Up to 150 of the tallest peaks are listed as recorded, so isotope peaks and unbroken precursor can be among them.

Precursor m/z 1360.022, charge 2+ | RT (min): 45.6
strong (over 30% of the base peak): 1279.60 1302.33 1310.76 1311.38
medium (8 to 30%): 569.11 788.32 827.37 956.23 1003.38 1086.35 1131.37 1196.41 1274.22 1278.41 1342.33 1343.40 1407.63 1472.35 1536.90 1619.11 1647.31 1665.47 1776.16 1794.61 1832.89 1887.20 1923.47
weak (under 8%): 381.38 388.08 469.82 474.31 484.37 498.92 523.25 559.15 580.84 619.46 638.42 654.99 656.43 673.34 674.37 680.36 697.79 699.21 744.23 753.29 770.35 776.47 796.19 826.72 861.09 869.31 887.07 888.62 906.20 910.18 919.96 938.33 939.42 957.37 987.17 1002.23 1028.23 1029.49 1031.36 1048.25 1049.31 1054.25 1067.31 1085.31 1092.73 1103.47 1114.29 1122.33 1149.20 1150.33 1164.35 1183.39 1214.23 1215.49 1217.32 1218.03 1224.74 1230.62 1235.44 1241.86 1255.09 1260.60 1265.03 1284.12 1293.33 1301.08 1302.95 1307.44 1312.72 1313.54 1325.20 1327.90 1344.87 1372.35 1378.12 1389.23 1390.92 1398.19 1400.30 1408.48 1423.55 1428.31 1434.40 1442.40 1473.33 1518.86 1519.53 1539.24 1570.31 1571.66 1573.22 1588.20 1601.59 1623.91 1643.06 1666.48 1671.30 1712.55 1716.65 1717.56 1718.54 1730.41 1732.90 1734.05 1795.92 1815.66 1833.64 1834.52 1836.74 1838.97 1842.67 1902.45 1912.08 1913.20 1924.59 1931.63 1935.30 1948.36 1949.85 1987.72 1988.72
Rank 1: GDLS(ph)DVEEEEEEEM(ox)DVDEATGAPK
Posterior probability: 99%
Also possible: none
Modifications: phosphorylation on S4 and oxidation on M14 | Molecular formula: C105H164N25O55PS | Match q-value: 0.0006 | Species: Mus musculus | Measured neutral mass: 2718.029 Da | Residues whose order the peaks leave open: G1-D2, L3-E7, D15-V16, E18-K24
Identified fragments:
569.11 b6-H3PO4
673.34 y7
674.37 y7 isotope
788.32 y8
796.19 b7
827.37 b8-H3PO4
869.31 y9-H2O
956.23 b9-H3PO4
957.37 b9-H3PO4 isotope
1002.23 y10
1085.31 b10-H3PO4
1131.37 y11-H2O
1183.39 b10
1214.23 b11-H3PO4
1274.22 y22^2+
1278.41 y12
1311.38 prec-H3PO4^2+
1407.63 y13
1408.48 y13 isotope
1472.35 b13-H3PO4
1473.33 b13-H3PO4 isotope
1570.31 b13
1665.47 y15
1666.48 y15 isotope
1794.61 y16
1923.47 y17
1924.59 y17 isotope
1931.63 b16

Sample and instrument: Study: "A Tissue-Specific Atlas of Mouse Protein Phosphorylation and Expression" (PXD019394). Material from Mus musculus was analysed. The sample: run type: fraction series; material: testis; extract: phosphopeptides, SCX-IMAC enrichment; fraction: 3. Proteolysis was carried out with trypsin. Peptides were fragmented with CID and the spectra were recorded on LTQ Orbitrap. MS2 resolution: low (0.5 m/z tolerance).